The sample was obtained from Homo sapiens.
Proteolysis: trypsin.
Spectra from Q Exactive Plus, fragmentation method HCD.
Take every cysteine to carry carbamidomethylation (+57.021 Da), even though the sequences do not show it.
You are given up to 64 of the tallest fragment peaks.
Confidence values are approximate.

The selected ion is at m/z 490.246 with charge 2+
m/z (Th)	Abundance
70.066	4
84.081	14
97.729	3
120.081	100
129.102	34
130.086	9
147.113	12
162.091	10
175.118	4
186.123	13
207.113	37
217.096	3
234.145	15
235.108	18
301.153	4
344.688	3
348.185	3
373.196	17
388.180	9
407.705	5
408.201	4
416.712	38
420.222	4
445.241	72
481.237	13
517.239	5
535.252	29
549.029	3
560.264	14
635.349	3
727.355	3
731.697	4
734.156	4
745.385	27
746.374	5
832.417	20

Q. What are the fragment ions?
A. 147.113 is y1+ +K | 234.145 is y2+ +S | 348.185 is y3+ +N | 445.241 is y4+ +P | 560.264 is y5+ +D | 344.688 is y6++ +K | 745.385 is y7+ +G | 373.196 is y7++ | 832.417 is y8+ +S | 416.712 is y8++ | 235.108 is b2+ +FS | 420.222 is b4+ +GK | 535.252 is b5+ +D | 129.102 is y1-H2O+ | 130.086 is y1-NH3+ | 407.705 is y8-H2O++ | 408.201 is y8-NH3++ | 217.096 is b2-H2O+ | 517.239 is b5-H2O+ | 207.113 is a2+ | 481.237 is parent-H2O++ | 186.123 is int GK | 301.153 is int GKD | 388.180 is int SGKD | 70.066 is immonium P | 84.081 is immonium K-NH3 | 120.081 is immonium F

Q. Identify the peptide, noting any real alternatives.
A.
  FSGKDPNSK	0.99

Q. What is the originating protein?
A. DNA-dependent protein kinase catalytic subunit (PRKDC, P78527), residues 2260 to 2268.

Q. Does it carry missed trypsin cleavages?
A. Yes, 1: after K4.

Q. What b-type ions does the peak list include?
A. b2, b4 and b5.